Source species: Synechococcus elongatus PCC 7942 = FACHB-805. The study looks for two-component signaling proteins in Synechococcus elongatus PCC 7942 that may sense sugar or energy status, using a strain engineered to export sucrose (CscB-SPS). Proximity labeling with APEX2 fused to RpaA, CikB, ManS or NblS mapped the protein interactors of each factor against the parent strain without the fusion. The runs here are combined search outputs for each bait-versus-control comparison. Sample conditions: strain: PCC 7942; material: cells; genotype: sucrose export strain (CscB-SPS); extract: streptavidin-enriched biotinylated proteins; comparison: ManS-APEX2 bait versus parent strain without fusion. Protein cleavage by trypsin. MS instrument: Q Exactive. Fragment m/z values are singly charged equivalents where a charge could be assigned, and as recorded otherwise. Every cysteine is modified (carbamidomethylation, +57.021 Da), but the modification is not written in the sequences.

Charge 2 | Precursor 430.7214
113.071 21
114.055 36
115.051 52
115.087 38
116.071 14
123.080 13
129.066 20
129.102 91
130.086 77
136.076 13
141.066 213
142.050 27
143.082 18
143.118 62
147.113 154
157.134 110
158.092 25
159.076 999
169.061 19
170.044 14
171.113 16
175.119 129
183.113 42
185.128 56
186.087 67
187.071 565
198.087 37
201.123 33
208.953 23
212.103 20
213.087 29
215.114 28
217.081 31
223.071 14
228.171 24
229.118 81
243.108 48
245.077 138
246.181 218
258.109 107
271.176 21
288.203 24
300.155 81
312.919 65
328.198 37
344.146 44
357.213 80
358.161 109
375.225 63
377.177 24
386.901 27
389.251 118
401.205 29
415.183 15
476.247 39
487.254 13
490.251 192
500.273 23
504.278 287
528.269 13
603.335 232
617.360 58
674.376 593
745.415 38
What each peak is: y1+ +K = 147.113, y2+ +V = 246.181, y3+ +E = 375.225, y4+ +D = 490.251, y5+ +L = 603.335, y6+ +A = 674.376, y7+ +A = 745.415, b2+ +DA = 187.071, b3+ +A = 258.109, y1-H2O+ = 129.102, y1-NH3+ = 130.086, y2-H2O+ = 228.171, y3-H2O+ = 357.213, b2-H2O+ = 169.061, a2+ = 159.076, int(AA-CO) = 115.087, int(AA) = 143.082, int(AL-CO) = 157.134, int(AL) = 185.128, int(LD-CO) = 201.123, int(DE-CO) = 217.081, int(LD) = 229.118, int(DE) = 245.077, int(ALD) = 300.155, int(DEV) = 344.146, int(LDE) = 358.161
Best hit: DAALDEVK
Conf.: 0.99
Calculated monoisotopic mass: 859.4287 Da; Explained intensity: 70%; Cleavages seen: 7 of 7; Residues the ladder does not order: none